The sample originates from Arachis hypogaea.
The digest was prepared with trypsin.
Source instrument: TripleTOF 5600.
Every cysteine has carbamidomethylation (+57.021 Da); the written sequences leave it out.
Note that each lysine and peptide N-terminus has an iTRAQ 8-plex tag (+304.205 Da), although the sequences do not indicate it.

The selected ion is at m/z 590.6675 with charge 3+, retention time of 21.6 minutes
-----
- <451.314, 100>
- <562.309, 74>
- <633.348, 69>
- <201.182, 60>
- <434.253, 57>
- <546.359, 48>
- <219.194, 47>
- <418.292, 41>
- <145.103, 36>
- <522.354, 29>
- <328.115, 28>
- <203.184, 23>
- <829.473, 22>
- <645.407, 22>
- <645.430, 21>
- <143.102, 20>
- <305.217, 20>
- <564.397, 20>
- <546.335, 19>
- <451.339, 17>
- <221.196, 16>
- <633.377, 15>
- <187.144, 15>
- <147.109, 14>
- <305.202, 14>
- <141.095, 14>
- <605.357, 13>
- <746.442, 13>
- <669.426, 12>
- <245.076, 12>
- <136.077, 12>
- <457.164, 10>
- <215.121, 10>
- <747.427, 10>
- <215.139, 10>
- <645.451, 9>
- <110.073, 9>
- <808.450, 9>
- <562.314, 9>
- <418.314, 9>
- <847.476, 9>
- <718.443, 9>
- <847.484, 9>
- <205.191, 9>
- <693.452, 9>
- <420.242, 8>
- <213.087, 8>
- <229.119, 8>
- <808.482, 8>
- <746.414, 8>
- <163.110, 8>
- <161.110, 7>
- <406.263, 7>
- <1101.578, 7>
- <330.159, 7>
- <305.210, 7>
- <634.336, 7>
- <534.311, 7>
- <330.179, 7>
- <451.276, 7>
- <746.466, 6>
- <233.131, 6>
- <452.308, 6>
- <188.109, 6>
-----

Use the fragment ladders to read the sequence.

For the precursor at m/z 590.6675 in charge state 3+, the neutral mass is 1768.981 Da.

For the y series, read from the C-terminus and start from water plus a proton (19.018):
y1 451.314: +432.296 = K(+304.21)
y2 522.354: +71.040 = A
y3 669.426: +147.072 = F
Last y -> MH+ (whole peptide): 1100.56 = residues left unassigned

Beginning at a proton (1.007), read the b ions from the N-terminus:
b1 418.292: +417.285 = L/I with the terminal +304.21
b2 546.359: +128.067 = Q
b3 645.430: +99.071 = V
b? 1101.578: +456.148 = residues left unassigned
Subtracting water and the last b ion from MH+: 650.40 = residues left unassigned

Combined: LQV[gap 456.148]FAK. These steps give only the mass of each gap. I and L are not distinguished.

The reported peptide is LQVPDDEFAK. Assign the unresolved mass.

456.148 Da is PDDE, whose residues add up to 456.149.
Whole peptide: calculated 1768.982 Da, measured 1768.981.

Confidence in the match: very strong
Explained peaks:
451.314,y1
546.359,b2
418.292,b1
522.354,y2
328.115,int(PDD)
645.430,b3
669.426,y3
1101.578,b7